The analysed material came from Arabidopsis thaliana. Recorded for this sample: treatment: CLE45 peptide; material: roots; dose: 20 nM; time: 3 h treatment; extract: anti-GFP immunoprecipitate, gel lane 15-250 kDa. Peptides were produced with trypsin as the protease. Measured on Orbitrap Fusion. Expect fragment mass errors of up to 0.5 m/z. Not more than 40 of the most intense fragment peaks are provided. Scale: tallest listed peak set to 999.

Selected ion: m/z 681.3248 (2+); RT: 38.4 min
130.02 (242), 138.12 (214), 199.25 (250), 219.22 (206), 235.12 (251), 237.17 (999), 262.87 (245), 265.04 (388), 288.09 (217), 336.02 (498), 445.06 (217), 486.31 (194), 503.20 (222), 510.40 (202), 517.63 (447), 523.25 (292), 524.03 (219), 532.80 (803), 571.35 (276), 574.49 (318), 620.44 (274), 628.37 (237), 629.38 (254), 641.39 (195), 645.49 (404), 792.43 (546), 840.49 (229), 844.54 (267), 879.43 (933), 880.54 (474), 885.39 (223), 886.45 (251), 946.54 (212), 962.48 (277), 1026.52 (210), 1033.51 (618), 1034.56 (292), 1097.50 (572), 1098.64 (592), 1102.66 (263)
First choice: TYAM[Oxidation]SFAANELK, probability 99%
Formula: C60H92N14O20S
Error: +1.3 ppm
Explained intensity: 46%
Bonds covered: 8 of 11
Residues the ladder does not order: T1-Y2, N9-E10, L11-K12
Fragment assignments:
m/z 130.02: y1-NH3
m/z 237.17: a2
m/z 265.04: b2
m/z 336.02: b3
m/z 486.31: y4-NH3
m/z 503.20: y4
m/z 574.49: y5
m/z 628.37: y6-NH3
m/z 645.49: y6
m/z 792.43: y7
m/z 879.43: y8
m/z 880.54: y8 13C
m/z 1026.52: y9
m/z 1097.50: y10
m/z 1102.66: b10